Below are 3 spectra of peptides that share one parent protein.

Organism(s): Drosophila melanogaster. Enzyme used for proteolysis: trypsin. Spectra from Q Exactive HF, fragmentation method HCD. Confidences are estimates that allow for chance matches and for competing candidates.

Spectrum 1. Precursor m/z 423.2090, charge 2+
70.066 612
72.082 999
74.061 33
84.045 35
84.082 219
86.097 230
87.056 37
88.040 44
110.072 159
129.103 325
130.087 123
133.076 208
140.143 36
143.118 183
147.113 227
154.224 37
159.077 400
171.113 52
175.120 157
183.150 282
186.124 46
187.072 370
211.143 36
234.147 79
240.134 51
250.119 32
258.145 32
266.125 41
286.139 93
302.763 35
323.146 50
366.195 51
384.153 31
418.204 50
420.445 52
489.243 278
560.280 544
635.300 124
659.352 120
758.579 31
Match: DAVAANER
Certainty: 99%
Identified fragments:
72.082,V immonium
84.045,E-18 immonium
87.056,N immonium
88.040,a1
143.118,internal AV-28
159.077,a2
171.113,internal AV
175.120,y1
187.072,b2
258.145,a3
286.139,b3
418.204,y3
489.243,y4
560.280,y5
659.352,y6

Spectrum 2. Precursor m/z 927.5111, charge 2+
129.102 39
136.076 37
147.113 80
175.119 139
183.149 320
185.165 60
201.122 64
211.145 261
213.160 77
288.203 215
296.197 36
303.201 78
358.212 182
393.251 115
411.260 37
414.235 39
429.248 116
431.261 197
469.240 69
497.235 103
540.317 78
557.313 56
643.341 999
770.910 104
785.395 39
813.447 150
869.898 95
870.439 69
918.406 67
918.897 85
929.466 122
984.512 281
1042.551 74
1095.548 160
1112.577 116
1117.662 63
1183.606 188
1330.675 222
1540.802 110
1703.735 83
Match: ISLPIFAQGNGIPDQGVK
Certainty: 99%
Identified fragments:
129.102,y1-18
147.113,y1
183.149,internal LP-28
201.122,b2
211.145,internal LP
296.197,b3-18
303.201,y3
358.212,internal PIF
393.251,b4-18
411.260,b4
414.235,y4-17
429.248,internal PIFA
431.261,y4
497.235,internal PDQGV
643.341,y6
770.910,y15^2
813.447,y8
984.512,y10
1095.548,y11-17
1112.577,y11
1183.606,y12
1330.675,y13
1540.802,y15

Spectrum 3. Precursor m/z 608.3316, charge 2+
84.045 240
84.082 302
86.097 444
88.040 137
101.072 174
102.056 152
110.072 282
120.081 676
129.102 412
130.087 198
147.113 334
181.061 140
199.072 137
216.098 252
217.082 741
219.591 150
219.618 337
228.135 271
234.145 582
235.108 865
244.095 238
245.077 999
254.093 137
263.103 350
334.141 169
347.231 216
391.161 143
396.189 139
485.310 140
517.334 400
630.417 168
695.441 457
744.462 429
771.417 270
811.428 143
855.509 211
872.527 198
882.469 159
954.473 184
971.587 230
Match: DEVQNIGLISK
Certainty: 99%
Identified fragments:
84.045,E-18 immonium
84.082,K-17 immonium
86.097,L/I immonium
88.040,a1
101.072,Q immonium
102.056,E immonium
129.102,y1-18
130.087,y1-17
147.113,y1
217.082,a2
228.135,internal VQ
234.145,y2
245.077,b2
347.231,y3
517.334,y5
630.417,y6
744.462,y7
872.527,y8
971.587,y9

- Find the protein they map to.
  Laminin subunit gamma-1 (LanB2, P15215).